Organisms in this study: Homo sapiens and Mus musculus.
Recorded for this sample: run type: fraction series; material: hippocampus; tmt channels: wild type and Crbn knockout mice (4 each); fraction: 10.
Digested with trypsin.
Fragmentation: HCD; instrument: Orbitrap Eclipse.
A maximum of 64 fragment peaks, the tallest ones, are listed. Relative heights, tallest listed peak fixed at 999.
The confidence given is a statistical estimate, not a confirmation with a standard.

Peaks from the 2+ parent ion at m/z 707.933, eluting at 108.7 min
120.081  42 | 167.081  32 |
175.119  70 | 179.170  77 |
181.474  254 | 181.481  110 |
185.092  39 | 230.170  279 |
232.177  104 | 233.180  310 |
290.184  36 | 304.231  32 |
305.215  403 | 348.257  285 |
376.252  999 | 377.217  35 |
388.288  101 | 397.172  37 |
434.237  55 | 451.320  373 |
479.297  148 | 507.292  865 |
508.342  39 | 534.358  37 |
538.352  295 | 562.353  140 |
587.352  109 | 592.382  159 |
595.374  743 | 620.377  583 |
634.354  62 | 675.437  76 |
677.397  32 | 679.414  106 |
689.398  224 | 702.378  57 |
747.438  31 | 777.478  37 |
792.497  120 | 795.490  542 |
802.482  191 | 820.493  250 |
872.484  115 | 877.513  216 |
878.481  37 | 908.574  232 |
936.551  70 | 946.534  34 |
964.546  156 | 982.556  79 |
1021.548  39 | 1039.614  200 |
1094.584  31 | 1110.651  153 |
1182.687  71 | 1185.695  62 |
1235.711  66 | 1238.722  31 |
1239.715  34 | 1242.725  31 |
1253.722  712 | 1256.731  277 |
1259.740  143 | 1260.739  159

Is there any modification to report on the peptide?
Yes, this peptide carries a TMTpro tag on the N-terminus and a TMTpro tag on K8.

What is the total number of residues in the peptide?
The peptide has 8 residues.

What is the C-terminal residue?
K (lysine).

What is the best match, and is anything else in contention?
(tmtpro)-AMLSLGSK(tmtpro) [confident, 99%]

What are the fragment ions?
451.320 y1; 538.352 y2; 595.374 y3; 795.490 y5; 908.574 y6; 1039.614 y7; 376.252 b1; 507.292 b2; 620.377 b3; 820.493 b5; 877.513 b6; 964.546 b7; 777.478 y5-H2O; 689.398 b4-H2O; 802.482 b5-H2O; 946.534 b7-H2O; 348.257 a1; 479.297 a2; 592.382 a3; 792.497 a5; 936.551 a7; 305.215 cleaved tag

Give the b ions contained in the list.
b1, b2, b3, b5, b6 and b7.